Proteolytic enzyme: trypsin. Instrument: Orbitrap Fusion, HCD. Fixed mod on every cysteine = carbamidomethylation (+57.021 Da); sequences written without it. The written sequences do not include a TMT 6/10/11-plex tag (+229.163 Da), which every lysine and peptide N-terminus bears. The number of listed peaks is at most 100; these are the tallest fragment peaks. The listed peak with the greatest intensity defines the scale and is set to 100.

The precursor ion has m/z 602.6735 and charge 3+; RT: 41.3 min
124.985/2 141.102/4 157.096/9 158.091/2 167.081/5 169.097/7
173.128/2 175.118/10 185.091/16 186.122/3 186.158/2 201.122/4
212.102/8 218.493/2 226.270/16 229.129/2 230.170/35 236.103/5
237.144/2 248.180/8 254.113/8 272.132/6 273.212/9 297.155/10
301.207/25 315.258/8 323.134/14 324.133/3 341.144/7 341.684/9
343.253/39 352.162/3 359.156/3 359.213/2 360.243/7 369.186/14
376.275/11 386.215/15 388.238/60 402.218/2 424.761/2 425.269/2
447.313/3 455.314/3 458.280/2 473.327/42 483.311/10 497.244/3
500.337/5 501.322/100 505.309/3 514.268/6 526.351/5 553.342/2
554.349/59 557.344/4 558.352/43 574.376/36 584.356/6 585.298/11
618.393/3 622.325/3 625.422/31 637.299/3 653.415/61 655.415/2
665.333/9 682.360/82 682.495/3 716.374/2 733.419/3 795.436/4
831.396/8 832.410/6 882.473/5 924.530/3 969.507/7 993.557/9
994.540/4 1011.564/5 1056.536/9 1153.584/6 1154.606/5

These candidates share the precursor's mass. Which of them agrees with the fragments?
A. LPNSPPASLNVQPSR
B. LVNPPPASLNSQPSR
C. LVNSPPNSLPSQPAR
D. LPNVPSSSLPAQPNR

Option D, LPNVPSSSLPAQPNR. How many b and y ions does each candidate match? 4 for A, 5 for B, 3 for C and 15 for D.

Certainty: 0.99
Labelled peaks: 158.09 = y(1)-NH3; 175.12 = y(1); 230.17 = whole tag; 272.13 = y(2)-NH3; 297.16 = PAQ internal; 315.26 = a(1); 341.68 = y(6)++; 343.25 = b(1); 359.16 = PSSS internal; 369.19 = y(3)-NH3; 386.22 = y(3); 497.24 = y(4)-NH3; 514.27 = y(4); 526.35 = a(3); 554.35 = b(3); 625.42 = a(4); 653.42 = b(4); 665.33 = y(6)-NH3; 682.36 = y(6); 795.44 = y(7); 882.47 = y(8); 924.53 = b(7); 969.51 = y(9); 993.56 = b(8)-H2O; 994.54 = b(8)-NH3; 1011.56 = b(8); 1056.54 = y(10); 1153.58 = y(11)